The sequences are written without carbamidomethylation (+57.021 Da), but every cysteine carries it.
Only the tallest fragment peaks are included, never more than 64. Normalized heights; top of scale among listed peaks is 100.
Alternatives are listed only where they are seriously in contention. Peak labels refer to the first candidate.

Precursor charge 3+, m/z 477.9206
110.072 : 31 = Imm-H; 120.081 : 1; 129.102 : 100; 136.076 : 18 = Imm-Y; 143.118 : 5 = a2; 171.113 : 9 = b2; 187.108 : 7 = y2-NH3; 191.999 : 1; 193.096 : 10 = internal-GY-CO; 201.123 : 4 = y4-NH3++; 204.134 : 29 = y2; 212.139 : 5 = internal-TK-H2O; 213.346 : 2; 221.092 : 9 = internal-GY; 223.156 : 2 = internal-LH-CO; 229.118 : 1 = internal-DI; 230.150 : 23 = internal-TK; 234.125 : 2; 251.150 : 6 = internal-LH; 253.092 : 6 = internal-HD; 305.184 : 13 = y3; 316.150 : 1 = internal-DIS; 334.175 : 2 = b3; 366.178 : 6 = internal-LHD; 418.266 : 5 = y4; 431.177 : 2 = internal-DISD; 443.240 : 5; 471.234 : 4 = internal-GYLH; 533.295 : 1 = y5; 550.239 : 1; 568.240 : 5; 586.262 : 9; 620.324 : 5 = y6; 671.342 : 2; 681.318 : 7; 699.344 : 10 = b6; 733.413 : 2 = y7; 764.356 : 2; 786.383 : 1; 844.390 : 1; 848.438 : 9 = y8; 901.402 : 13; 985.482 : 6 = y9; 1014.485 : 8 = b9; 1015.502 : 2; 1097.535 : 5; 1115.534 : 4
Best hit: IGYLHDISDITKG
Confidence in the match: confident
Modified residues: none | Theoretical neutral mass: 1430.7405 Da | Matched intensity: 59% | Cleavages seen: 10 of 12 | Residues the ladder does not order: I1-G2, K12-G13

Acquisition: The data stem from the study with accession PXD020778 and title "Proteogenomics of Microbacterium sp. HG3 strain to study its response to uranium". The origin of the sample is Microbacterium sp. Proteins were subjected to digestion with trypsin. Acquisition instrument: Q Exactive HF.